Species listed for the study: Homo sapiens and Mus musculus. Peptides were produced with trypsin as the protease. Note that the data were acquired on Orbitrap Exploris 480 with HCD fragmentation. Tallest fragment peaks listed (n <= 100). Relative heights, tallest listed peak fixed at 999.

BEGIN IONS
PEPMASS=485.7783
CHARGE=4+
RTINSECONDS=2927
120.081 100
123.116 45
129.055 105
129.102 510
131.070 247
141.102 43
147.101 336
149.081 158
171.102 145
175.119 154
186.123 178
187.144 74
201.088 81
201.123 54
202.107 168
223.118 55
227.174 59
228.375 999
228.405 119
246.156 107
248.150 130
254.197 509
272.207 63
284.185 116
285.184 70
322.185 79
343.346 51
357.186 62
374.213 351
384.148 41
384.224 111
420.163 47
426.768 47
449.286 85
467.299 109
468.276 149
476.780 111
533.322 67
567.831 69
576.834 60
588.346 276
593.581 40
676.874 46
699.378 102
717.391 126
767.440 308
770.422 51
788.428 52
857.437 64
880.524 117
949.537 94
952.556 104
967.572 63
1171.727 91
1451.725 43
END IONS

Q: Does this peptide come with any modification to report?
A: No, none to report.

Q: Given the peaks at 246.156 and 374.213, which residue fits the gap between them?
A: The gap comes to 128.057. The residue that fits is glutamine (Q), residue mass 128.059.

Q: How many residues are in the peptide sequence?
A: 18 residues.

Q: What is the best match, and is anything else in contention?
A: GKPIRLTADLSAETLQAR (99%)

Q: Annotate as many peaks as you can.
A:
m/z 175.12: y(1)
m/z 186.12: b(2)
m/z 246.16: y(2)
m/z 357.19: y(3)-NH3
m/z 374.21: y(3)
m/z 468.28: b(9)-NH3 2+
m/z 476.78: b(9) 2+
m/z 533.32: b(10) 2+
m/z 567.83: b(11)-H2O 2+
m/z 576.83: b(11) 2+
m/z 588.35: y(5)
m/z 676.87: b(13) 2+
m/z 699.38: y(6)-H2O
m/z 717.39: y(6)
m/z 770.42: y(7)-H2O
m/z 788.43: y(7)
m/z 857.44: y(8)-H2O
m/z 952.56: b(9)

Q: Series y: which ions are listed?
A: y1, y2, y3, y5, y6 and y7.